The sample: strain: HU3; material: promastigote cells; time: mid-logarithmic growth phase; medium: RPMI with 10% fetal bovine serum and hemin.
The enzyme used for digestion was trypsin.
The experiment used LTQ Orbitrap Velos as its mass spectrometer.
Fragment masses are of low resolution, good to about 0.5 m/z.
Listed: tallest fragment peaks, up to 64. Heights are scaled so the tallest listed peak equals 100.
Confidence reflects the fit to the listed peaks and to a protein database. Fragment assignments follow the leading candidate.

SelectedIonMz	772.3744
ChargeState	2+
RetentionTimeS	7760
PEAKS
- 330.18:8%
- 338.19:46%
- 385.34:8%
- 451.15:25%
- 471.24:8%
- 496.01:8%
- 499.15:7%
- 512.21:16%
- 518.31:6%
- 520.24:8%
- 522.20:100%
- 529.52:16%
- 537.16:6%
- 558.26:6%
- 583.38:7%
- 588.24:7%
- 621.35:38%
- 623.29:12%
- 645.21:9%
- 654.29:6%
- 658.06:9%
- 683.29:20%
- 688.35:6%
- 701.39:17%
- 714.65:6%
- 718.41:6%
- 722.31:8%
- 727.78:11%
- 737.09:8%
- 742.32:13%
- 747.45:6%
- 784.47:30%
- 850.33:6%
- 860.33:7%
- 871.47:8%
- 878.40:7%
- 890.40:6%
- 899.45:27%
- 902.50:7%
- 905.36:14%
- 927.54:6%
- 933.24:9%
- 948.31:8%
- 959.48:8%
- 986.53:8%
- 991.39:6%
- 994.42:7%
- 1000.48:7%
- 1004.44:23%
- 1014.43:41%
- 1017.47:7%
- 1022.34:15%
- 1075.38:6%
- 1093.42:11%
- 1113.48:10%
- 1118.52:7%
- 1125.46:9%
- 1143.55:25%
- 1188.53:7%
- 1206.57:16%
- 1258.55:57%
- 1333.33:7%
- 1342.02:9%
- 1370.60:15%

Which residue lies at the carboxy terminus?
R, that is, arginine.

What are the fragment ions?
{"y2 +YR": 338.19, "y3 +L": 451.15, "y4 +A": 522.20, "y5 +V": 621.35, "y6 +Y": 784.47, "y7 +D": 899.45, "y8 +D": 1014.43, "y9 +E": 1143.55, "y10 +D": 1258.55, "y12^2 +TL": 737.09, "b6": 645.21, "b9 +DYV": 1022.34, "b10 +A": 1093.42, "b11 +L": 1206.57, "y9-H2O": 1125.46, "y12-H2O^2": 727.78, "b5-H2O": 512.21, "b7-H2O": 742.32, "b8-H2O": 905.36, "b9-H2O": 1004.44, "b10-H2O": 1075.38, "b11-H2O": 1188.53, "a9": 994.42}

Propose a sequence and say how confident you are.
ATLDEDDYVALYR
Confidence: very strong